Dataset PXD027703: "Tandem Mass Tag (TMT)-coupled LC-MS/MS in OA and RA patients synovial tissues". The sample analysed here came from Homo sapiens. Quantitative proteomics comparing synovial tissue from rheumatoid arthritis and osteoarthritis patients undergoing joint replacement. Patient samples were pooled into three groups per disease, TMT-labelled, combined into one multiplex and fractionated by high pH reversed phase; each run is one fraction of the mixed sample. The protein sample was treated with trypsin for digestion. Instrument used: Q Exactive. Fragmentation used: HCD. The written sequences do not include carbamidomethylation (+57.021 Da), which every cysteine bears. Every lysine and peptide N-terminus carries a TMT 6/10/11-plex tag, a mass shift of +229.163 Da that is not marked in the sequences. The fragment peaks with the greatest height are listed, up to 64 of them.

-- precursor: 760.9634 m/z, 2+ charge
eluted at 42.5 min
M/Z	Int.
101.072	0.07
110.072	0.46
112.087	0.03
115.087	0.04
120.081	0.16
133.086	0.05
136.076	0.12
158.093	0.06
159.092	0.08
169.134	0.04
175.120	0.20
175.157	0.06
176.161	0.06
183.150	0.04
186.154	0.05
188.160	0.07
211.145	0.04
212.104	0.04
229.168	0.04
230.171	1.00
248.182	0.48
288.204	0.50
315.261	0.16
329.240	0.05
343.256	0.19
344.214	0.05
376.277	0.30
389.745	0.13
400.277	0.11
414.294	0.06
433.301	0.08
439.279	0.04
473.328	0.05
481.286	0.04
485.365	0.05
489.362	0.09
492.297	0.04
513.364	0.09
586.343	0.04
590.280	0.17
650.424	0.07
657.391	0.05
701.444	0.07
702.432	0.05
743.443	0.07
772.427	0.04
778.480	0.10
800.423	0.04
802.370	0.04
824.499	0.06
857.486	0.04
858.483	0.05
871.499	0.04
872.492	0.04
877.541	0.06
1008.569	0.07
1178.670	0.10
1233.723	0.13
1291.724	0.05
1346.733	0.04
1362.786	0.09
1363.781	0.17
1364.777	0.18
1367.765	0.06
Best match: LGLHQVLQDLR
Conf.: secure
Modified residues: only the fixed ones
Formula: C65[13C]4H118N19[15N]O18
Theoretical neutral mass: 1519.9038 Da
Error: +5.6 ppm
Bonds covered: 8 of 10
Source protein: Protein diaphanous homolog 1 (DIAPH1, O60610)
Taxon: Homo sapiens
Fragment matches: 101.072: imm. Q, 110.072: imm. H, 112.087: imm. R-NH3, 158.093: y1-NH3, 175.120: y1, 230.171: cleaved tag, 288.204: y2, 315.261: a1, 343.256: b1, 389.745: b5(2+), 400.277: b2, 439.279: b6(2+), 485.365: a3, 513.364: b3, 650.424: b4, 743.443: y6, 778.480: b5, 871.499: y7, 877.541: b6, 1008.569: y8, 1178.670: y10, 1233.723: b9